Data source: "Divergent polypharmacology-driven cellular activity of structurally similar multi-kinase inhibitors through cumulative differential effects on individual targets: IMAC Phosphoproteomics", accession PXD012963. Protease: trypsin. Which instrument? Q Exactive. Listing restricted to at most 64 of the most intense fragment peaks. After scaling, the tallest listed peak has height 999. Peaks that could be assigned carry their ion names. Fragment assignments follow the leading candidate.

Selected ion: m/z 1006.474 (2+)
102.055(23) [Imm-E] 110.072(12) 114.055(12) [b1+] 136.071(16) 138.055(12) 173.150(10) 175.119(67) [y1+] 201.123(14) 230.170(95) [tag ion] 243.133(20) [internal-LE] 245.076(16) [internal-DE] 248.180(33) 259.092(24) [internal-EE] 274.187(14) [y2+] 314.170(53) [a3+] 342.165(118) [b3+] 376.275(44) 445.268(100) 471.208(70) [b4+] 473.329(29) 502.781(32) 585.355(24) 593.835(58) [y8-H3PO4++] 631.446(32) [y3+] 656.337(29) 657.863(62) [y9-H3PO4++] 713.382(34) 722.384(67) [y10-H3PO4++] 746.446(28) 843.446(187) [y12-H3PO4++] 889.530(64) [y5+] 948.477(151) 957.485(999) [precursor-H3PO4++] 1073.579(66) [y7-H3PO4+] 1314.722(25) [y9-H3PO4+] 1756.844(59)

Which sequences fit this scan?
#1 (+42.01)-ADLEEQLS(+79.97)DEEK(+229.16)VR [very high]